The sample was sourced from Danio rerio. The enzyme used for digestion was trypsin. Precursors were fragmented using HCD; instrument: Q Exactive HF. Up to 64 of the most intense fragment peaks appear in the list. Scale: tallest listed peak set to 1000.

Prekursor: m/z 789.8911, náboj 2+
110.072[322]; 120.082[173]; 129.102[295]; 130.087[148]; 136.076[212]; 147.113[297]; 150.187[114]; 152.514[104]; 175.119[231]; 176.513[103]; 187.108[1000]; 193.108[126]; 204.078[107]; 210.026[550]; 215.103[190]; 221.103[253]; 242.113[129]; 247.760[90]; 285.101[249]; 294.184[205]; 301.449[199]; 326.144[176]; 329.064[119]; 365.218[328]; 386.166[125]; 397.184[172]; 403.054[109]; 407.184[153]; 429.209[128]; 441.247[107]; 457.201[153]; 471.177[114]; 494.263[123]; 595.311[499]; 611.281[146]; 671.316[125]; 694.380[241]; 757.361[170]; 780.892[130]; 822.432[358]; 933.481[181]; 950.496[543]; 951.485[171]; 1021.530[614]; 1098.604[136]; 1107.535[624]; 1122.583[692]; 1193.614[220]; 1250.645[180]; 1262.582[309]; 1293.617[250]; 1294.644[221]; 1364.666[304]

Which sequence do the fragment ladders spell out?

The precursor is at m/z 789.8911, its charge is 2+, and its neutral mass is 1577.768 Da.

Take water plus a proton (19.018) as the start and read the y series from the C-terminus:
y1 147.113: +128.095 = K
y2 294.184: +147.071 = F
y3 365.218: +71.034 = A
y4 494.263: +129.045 = E
y5 595.311: +101.048 = T
y6 694.380: +99.069 = V
y7 822.432: +128.052 = Q
y8 950.496: +128.064 = Q
y9 1021.530: +71.034 = A
y10 1122.583: +101.053 = T
y11 1193.614: +71.031 = A
y12 1250.645: +57.031 = G
Delta mass, final y ion to intact peptide (MH+): 328.13 = residues not identified by this step

b series, reading in from the N-terminus, initial value a proton (1.007):
b2 215.103: +214.096 = a gap consistent with D + V
b? 386.166: +171.063 = a gap consistent with G + N
b? 457.201: +71.035 = A
b? 757.361: +300.160 = residues not identified by this step

Across the two ladders, b 215.103 to the complement of y 1250.645: 114.03 = possibly N, or G + G

That gives (214.096 Da)(114.03 Da)GATAQQVTEAFK; these steps do not settle the rest.

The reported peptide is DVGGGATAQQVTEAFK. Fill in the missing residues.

DV weighs 214.095, for the gap of 214.096.
GG weighs 114.043, for the gap of 114.03.
The whole peptide comes to 1577.769 Da, against 1577.768 measured.

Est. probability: 99%
Labelled peaks: 187.108 a2; 1122.583 y10; 1021.530 y9; 950.496 y8; 595.311 y5; 822.432 y7; 365.218 y3; 1364.666 y14; 147.113 y1; 129.102 y1-H2O; 694.380 y6; 1193.614 y11; 294.184 y2; 215.103 b2; 933.481 y8-NH3; 1250.645 y12; 120.082 Imm-F; 757.361 b9; 457.201 b6; 130.087 y1-NH3; 611.281 b8-H2O; 780.892 precursor-H2O++; 429.209 a6; 386.166 b5; 494.263 y4